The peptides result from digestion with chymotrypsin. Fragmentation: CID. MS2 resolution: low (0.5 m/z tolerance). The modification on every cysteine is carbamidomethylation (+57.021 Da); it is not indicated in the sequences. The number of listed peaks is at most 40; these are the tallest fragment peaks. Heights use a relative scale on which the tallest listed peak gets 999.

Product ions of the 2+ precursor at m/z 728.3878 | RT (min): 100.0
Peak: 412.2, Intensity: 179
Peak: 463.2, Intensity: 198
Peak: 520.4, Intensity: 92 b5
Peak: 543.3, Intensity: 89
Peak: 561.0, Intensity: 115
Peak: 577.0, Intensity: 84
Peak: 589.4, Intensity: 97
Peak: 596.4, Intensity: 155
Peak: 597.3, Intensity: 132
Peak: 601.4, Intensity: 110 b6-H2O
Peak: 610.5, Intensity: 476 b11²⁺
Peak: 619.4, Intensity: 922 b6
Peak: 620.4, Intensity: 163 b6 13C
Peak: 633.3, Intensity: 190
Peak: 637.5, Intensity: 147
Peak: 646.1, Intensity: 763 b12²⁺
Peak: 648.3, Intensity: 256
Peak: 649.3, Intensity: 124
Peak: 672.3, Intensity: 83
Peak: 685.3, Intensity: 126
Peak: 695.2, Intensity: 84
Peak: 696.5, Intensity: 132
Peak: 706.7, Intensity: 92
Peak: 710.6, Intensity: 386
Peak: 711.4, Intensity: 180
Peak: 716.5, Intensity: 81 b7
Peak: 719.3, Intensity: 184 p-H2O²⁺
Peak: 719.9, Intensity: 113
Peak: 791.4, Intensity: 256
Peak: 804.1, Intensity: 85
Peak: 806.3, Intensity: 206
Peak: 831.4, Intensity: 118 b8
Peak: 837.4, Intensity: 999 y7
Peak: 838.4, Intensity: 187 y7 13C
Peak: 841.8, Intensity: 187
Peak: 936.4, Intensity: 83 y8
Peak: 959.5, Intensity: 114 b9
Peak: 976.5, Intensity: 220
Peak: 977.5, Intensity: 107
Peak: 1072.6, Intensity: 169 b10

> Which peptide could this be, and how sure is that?
1. IAVHVVPDQLM[+15.9949]AF - secure

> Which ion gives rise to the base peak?
The ion y7 gives the peak at m/z 837.4; it corresponds to the last 7 residues (PDQLMAF), charge 1+.

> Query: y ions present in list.
y7 and y8.